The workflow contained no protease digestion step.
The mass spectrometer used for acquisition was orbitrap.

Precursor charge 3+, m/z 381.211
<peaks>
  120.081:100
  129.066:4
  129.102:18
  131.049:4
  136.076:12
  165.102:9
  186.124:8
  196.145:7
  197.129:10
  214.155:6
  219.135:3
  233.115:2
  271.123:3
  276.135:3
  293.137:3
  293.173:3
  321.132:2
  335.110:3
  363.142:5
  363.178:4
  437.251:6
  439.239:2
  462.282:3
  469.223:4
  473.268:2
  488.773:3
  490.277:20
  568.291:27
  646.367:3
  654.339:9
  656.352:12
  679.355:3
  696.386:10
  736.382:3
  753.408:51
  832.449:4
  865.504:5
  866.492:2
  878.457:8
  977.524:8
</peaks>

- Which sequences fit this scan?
  FQIGKMRYV - very strong, 99%

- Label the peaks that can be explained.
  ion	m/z
y3	437.251
y4	568.291
y5	696.386
y6	753.408
y7	866.492
b2	276.135
y5-NH3	679.355
y6-NH3	736.382
y8-NH3	977.524
internal GK	186.124
internal GKMR	473.268
imm(F)	120.081
imm(Y)	136.076